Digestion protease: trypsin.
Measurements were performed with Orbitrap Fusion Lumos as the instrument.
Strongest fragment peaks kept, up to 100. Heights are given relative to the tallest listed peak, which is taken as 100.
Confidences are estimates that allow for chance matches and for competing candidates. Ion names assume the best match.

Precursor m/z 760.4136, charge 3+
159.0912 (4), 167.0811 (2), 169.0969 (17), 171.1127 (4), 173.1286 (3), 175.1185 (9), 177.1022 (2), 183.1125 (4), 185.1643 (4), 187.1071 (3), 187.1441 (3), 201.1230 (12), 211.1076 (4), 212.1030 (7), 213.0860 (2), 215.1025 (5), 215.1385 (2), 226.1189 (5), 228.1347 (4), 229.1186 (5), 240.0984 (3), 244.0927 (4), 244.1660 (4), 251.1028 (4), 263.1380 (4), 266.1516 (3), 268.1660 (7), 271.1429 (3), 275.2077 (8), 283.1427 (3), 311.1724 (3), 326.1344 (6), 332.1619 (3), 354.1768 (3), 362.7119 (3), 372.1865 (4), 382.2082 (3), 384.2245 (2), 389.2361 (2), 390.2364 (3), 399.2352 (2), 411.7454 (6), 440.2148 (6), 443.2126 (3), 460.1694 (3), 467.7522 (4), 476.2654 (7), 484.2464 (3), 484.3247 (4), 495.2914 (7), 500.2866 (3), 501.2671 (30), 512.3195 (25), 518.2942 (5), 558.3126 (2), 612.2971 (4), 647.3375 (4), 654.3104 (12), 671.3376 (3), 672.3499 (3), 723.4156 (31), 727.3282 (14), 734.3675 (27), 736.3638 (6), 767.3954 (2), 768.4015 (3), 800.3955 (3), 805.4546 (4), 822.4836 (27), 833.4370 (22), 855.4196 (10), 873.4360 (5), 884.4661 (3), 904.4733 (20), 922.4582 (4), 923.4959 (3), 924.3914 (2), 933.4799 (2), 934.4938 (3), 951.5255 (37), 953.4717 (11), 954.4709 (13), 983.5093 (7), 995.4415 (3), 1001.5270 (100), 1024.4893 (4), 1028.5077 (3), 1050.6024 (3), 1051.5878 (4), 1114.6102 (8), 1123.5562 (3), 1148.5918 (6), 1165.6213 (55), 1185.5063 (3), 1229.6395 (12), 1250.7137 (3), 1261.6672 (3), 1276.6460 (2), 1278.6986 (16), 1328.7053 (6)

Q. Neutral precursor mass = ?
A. Neutral mass = 3 × (m/z − 1.00728) = 2278.219 Da.

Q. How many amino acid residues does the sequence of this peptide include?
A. 21 residues.

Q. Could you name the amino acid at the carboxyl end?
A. Lysine, i.e. K.

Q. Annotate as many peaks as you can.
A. y2 +KK (275.2077), y3 +D (390.2364), y4 +Q (518.2942), y5 +E (647.3375), y6 +S (734.3675), y7 +V (833.4370), y8 +A (904.4733), y9 +P (1001.5270), y9 2+ (501.2671), y10 +L (1114.6102), y11 +D (1229.6395), y12 +V (1328.7053), y16 2+ (884.4661), b4 (399.2352), b5 +L (512.3195), b7 +PN (723.4156), b8 +V (822.4836), b8 2+ (411.7454), b9 +E (951.5255), b9 2+ (476.2654), b10 +V (1050.6024), b11 +D (1165.6213), b12 +L (1278.6986), y3-NH3 2+ (187.1071), y4-H2O (500.2866), y9-H2O (983.5093), b2-NH3 (169.0969), b3-NH3 (268.1660), b4-NH3 (382.2082), b5-NH3 (495.2914), b8-NH3 (805.4546), b9-NH3 (934.4938), b9-NH3 2+ (467.7522), b11-NH3 (1148.5918), a5 (484.3247), a12 (1250.7137), internal-AV (171.1127), internal-VE-CO (201.1230), internal-VE-H2O (211.1076), internal-PN (212.1030), internal-VD (215.1025), internal-NL (228.1347), internal-VE (229.1186), internal-QD (244.0927), internal-PNV (311.1724), internal-QDK (372.1865), internal-GVNL (384.2245), internal-PNVE (440.2148), internal-VEVD (443.2126), internal-SEQD (460.1694), internal-PAVSEQ (612.2971), internal-PNVEVD (654.3104)

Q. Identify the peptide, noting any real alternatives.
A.
- KGVNLPNVEVDLPAVSEQDKK - 0.99

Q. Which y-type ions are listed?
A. y2, y3, y4, y5, y6, y7, y8, y9, y10, y11, y12 and y16.

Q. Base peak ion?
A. That peak, m/z 1001.5270, is y9: the last 9 residues (PAVSEQDKK), charge 1+.

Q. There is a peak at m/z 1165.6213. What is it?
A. The signal at m/z 1165.6213 is annotated b11: the first 11 residues (KGVNLPNVEVD), charge 1+.